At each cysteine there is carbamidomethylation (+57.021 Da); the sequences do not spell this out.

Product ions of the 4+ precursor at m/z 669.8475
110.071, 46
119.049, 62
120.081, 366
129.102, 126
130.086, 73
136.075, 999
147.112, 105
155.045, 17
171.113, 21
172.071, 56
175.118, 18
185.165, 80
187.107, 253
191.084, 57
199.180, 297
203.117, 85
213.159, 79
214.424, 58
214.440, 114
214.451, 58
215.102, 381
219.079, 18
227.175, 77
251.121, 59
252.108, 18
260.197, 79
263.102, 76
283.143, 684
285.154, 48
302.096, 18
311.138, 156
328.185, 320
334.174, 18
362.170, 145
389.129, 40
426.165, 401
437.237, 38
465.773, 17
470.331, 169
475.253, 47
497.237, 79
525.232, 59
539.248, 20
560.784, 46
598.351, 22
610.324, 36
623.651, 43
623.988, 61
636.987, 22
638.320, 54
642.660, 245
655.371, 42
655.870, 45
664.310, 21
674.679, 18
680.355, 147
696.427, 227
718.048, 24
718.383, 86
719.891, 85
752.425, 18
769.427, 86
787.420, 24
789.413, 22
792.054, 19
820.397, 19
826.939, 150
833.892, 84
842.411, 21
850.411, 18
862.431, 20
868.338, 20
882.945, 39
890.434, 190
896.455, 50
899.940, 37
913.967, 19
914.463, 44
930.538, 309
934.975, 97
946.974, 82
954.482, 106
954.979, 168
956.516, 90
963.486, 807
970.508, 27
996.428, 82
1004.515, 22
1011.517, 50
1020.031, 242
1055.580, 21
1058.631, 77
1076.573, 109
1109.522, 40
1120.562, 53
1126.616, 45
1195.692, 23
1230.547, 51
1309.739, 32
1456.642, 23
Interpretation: YFDVLIGSEDVENHKPHPEPIIK (prob. 99%)
Modified residues: none; Molecular formula: C123H186N30O37; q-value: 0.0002; Observed mass: 2675.361 Da; Stretches of unproven order: Y1-F2, S8-E9, P16-H17, P18-E19, P20-I21
Assignments: 136.075 (immonium Y); 963.486 (y17++); 283.143 (a2); 426.165 (b3); 215.102 (internal-DV); 120.081 (immonium F); 328.185 (internal-DVL); 930.538 (y8); 199.180 (internal-LI-CO); 187.107 (internal-DV-CO); 642.660 (y17+++); 1020.031 (y18++); 696.427 (y6); 470.331 (y4); 954.979 (y17-NH3++); 311.138 (b2); 826.939 (y14++); 680.355 (y18+++); 362.170 (internal-FDV); 129.102 (y1-H2O); 1076.573 (y19++); 954.482 (y17-H2O++); 147.112 (y1); 934.975 (y16++); 769.427 (y13++); 719.891 (y12++); 185.165 (internal-VL-CO); 260.197 (y2); 497.237 (a4); 213.159 (internal-VL); 1058.631 (y9); 227.175 (internal-LI); 263.102 (internal-FD); 130.086 (y1-NH3); 623.988 (y16+++ isotope); 525.232 (b4); 638.320 (b5); 1011.517 (y18-NH3++); 475.253 (internal-FDVL); 110.071 (immonium H); 655.870 (y11++ isotope); 623.651 (y16+++); 655.371 (y11++); 389.129 (internal-GSED); 882.945 (y15-NH3++); 437.237 (internal-PEPI); 610.324 (a5); 1309.739 (y11); 718.048 (y19+++); 1195.692 (y10); 598.351 (y10++); 789.413 (y21+++); 171.113 (internal-IG); 252.108 (internal-NH); 465.773 (y8++)

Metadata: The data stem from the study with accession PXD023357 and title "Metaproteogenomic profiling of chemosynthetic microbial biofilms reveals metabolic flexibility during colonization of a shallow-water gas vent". The sample: organism: microbial mat metagenome (Epsilon- and Gammaproteobacteria); material: filamentous microbial biofilm; setting: shallow-water marine gas vent, about 3 m depth; extract: total protein, Laemmli buffer and urea, in-gel trypsin digest; method: label-free nanoLC-MS/MS, C18, Q Exactive HF, data-dependent acquisition. Cleaved with trypsin.